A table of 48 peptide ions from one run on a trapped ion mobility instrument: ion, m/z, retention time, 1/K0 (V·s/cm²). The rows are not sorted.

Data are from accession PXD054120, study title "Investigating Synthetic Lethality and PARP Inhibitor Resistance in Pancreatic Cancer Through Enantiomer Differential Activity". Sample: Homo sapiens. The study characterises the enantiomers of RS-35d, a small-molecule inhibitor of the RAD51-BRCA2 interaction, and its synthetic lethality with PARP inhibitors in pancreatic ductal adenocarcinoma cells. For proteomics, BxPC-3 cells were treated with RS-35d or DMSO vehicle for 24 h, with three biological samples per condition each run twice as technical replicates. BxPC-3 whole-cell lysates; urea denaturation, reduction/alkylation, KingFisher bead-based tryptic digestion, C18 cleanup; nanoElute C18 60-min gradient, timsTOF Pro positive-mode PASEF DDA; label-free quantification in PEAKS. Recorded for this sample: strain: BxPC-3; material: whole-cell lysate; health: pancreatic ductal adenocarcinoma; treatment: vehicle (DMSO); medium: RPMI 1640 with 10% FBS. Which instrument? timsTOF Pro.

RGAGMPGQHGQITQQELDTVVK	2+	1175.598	25.1	1.195
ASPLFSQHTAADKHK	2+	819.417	12.4	1.040
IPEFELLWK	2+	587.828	48.0	0.876
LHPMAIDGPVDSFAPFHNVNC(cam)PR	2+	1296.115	37.9	1.269
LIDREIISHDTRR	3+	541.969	16.9	0.790
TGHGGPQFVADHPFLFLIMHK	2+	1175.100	42.1	1.254
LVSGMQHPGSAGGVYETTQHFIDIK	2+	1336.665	34.3	1.277
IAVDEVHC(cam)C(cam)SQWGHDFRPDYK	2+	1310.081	27.6	1.217
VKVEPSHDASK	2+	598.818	8.6	0.871
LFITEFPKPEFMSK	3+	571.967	43.1	0.878
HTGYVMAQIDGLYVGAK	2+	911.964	36.6	1.110
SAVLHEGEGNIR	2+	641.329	15.5	0.916
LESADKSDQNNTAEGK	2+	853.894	10.6	1.015
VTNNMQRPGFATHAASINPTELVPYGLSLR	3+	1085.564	42.6	1.037
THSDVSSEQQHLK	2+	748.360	10.8	1.007
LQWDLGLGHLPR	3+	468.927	40.7	0.768
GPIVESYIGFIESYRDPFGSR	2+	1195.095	52.0	1.306
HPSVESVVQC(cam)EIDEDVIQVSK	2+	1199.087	42.6	1.232
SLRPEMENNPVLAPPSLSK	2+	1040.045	33.1	1.151
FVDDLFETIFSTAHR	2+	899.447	53.0	1.145
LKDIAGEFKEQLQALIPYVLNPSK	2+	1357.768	55.8	1.351
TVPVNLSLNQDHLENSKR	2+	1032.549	25.6	1.173
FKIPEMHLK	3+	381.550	27.9	0.701
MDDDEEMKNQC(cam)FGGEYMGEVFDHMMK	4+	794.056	44.1	0.941
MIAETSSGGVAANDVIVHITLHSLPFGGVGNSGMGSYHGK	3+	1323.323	45.1	1.302
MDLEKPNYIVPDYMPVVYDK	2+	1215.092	43.8	1.247
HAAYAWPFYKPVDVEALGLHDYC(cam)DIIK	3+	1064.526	47.2	1.200
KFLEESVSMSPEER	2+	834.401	26.5	1.030
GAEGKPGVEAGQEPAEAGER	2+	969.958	15.0	1.062
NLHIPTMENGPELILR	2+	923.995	41.3	1.082
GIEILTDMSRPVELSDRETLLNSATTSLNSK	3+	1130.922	44.8	1.128
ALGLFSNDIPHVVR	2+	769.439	38.5	1.044
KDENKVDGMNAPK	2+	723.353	11.8	0.936
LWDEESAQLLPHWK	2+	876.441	40.9	1.137
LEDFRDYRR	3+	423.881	17.4	0.708
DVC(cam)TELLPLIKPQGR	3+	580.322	41.8	0.843
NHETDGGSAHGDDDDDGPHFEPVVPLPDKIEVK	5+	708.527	34.7	0.961
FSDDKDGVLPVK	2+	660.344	23.6	0.940
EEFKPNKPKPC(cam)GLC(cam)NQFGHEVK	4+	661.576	19.7	0.915
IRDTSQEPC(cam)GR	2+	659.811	10.9	0.908
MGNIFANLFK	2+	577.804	49.3	0.871
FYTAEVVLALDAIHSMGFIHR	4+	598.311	56.4	0.850
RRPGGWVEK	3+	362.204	10.9	0.668
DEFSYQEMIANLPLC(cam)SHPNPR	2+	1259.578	46.4	1.264
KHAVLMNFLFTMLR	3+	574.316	50.0	0.794
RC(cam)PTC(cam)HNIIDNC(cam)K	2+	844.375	12.7	1.019
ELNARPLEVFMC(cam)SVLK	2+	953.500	51.0	1.184
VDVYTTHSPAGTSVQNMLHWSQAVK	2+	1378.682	37.2	1.305